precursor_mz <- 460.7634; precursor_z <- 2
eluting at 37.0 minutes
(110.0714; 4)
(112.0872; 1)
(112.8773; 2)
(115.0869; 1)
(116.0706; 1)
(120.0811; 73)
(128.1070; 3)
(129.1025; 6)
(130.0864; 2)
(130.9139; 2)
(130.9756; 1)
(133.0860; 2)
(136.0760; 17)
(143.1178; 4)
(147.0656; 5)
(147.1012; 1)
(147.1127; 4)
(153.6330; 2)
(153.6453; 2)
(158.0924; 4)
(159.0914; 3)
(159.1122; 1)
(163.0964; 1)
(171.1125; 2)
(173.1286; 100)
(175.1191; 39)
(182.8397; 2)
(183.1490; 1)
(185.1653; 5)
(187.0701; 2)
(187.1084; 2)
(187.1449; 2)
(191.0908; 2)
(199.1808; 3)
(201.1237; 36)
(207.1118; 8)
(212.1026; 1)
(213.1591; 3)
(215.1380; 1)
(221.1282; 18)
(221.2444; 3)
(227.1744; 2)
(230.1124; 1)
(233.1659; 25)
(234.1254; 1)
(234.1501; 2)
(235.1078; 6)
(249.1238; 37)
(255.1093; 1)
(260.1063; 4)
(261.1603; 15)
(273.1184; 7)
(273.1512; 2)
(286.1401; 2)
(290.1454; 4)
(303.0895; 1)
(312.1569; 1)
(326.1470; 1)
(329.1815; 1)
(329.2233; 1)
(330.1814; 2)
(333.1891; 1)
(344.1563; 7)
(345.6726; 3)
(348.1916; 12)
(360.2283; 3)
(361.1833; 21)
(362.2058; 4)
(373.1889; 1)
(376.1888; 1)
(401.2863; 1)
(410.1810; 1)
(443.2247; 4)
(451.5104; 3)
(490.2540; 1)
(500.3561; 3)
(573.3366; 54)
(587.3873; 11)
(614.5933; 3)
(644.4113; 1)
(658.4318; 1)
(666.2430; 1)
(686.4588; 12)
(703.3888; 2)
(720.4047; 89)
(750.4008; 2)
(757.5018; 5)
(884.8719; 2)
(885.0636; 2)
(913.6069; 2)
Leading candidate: SLFLVADR
Confidence in the match: probable, 95%
Modifications: none; Molecular formula: C42H69N11O12; Mass error: -0.5 ppm; Bonds covered: 5 of 7; Precursor neutral mass: 919.512 Da; Residues whose order the peaks leave open: S1-L2, L4-V5
Annotation:
112.0872	immonium R-NH3
120.0811	immonium F
143.1178	internal-VA-CO
158.0924	y1-NH3
171.1125	internal-VA
173.1286	a2
175.1191	y1
185.1653	internal-LV-CO
187.0701	internal-AD
201.1237	b2
213.1591	internal-LV
233.1659	internal-LF-CO
261.1603	internal-LF
273.1184	y2-NH3
286.1401	internal-VAD
290.1454	y2
330.1814	b3-H2O
344.1563	y3-NH3
348.1916	b3
360.2283	internal-FLV
361.1833	y3
443.2247	y4-NH3
573.3366	y5
720.4047	y6

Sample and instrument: Organism(s): Saccharomyces cerevisiae. Recorded for this sample: material: affinity-purified protein complexes from cell lysate; medium: YPD rich medium; time: grown to OD600 1.0; extract: anti-FLAG or IgG bead affinity purification, on-bead trypsin digest. The proteins had been digested by trypsin. Measured on Q Exactive HF (HCD).